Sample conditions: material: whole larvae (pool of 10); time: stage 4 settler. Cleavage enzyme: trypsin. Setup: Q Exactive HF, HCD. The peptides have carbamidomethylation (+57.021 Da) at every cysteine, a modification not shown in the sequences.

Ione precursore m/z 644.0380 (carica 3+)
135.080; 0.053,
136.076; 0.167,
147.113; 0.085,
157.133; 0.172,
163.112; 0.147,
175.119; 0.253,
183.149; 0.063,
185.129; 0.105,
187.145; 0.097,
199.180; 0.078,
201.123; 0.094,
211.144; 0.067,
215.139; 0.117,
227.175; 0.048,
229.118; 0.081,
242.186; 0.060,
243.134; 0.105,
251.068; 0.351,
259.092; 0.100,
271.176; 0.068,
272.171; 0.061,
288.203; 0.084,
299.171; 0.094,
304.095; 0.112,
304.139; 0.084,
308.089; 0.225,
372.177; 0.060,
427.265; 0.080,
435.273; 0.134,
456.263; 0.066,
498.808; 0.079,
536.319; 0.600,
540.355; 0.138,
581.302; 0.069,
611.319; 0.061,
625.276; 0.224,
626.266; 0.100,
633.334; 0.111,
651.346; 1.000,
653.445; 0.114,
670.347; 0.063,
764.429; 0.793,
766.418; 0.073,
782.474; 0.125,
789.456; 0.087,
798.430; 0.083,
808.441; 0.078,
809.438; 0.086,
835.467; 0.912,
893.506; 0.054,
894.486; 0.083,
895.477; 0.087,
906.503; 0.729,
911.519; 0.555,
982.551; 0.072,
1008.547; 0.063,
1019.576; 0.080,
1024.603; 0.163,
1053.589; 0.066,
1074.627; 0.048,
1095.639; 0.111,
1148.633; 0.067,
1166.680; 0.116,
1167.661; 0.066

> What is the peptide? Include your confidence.
LKANLIEELAALDTFLR [firm]

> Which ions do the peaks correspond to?
157.13 → internal LA-28
175.12 → y1
185.13 → internal LA
199.18 → internal LI-28
201.12 → internal LD-28
215.14 → internal IE-28
227.18 → internal LI
229.12 → internal LD
242.19 → b2
243.13 → internal IE
259.09 → internal EE
271.18 → y2-17
288.20 → y2
299.17 → internal ANL
372.18 → internal IEE
427.27 → b4
435.27 → y3
456.26 → b8^2
536.32 → y4
540.36 → b5
633.33 → y5-18
651.35 → y5
764.43 → y6
782.47 → b7
809.44 → y14^2
835.47 → y7
893.51 → b8-18
894.49 → b8-17
906.50 → y8
911.52 → b8
1024.60 → b9
1095.64 → b10
1148.63 → y10
1166.68 → b11

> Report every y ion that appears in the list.
y1, y2, y3, y4, y5, y6, y7, y8, y10 and y14.

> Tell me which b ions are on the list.
b2, b4, b5, b7, b8, b9, b10 and b11.